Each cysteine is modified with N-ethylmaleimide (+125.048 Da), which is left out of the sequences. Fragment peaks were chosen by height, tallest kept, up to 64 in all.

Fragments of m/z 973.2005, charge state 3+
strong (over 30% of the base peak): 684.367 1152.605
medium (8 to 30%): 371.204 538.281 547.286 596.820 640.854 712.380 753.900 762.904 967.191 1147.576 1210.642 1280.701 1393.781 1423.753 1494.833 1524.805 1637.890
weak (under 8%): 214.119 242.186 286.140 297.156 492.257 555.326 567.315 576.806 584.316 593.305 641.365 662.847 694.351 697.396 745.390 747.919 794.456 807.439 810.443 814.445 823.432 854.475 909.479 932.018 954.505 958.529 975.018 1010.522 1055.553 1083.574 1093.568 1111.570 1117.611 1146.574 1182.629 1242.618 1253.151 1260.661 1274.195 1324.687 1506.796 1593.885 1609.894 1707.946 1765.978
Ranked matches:
1. RVDLAEPQTTVNVTIKPTFLTTPYGR | high
Mods: none; Elemental formula: C131H213N35O40; Precursor error: +3.0 ppm; Intensity explained: 85%; From protein: TEP1-F (Tep4, M9PDR0); Position in protein: 562-587; Taxon: Drosophila melanogaster; Neutral mass: 2916.580 Da; Order not shown by the fragments: R1-D3, L4-A5, P7-Q8, P23-R26
Ion assignments: y(4) = 492.26, y(5) = 593.31, y(5)^2+ = 297.16, y(6) = 694.35, y(7) = 807.44, y(8) = 954.51, y(9) = 1055.55, y(10) = 1152.61, y(10)^2+ = 576.81, y(11) = 1280.70, y(11)^2+ = 640.85, y(12) = 1393.78, y(12)^2+ = 697.40, y(13) = 1494.83, y(13)^2+ = 747.92, y(15) = 1707.95, y(15)^2+ = 854.48, y(20)^2+ = 1117.61, y(23)^2+ = 1274.20, b(3) = 371.20, b(5) = 555.33, b(6) = 684.37, b(8) = 909.48, b(9) = 1010.52, b(10) = 1111.57, b(11) = 1210.64, b(12) = 1324.69, b(12)^2+ = 662.85, b(13) = 1423.75, b(13)^2+ = 712.38, b(14) = 1524.81, b(14)^2+ = 762.90, b(15) = 1637.89, b(16) = 1765.98, b(17)^2+ = 932.02, b(10)-H2O = 1093.57, b(10)-H2O^2+ = 547.29, b(11)-H2O^2+ = 596.82, b(14)-H2O = 1506.80, b(14)-H2O^2+ = 753.90, b(15)-H2O^2+ = 810.44, a(10) = 1083.57, a(15) = 1609.89, precursor-H2O^3+ = 967.19, int(VN) = 214.12, int(IK) = 242.19

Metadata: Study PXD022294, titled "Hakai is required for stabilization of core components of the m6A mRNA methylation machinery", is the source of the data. This one is from Drosophila melanogaster. Recorded for this sample: strain: S2R+; material: cells; genotype: control knockdown (lacZ dsRNA). Proteins were digested with trypsin. The measurements used Q Exactive Plus as the mass spectrometer and HCD for fragmentation.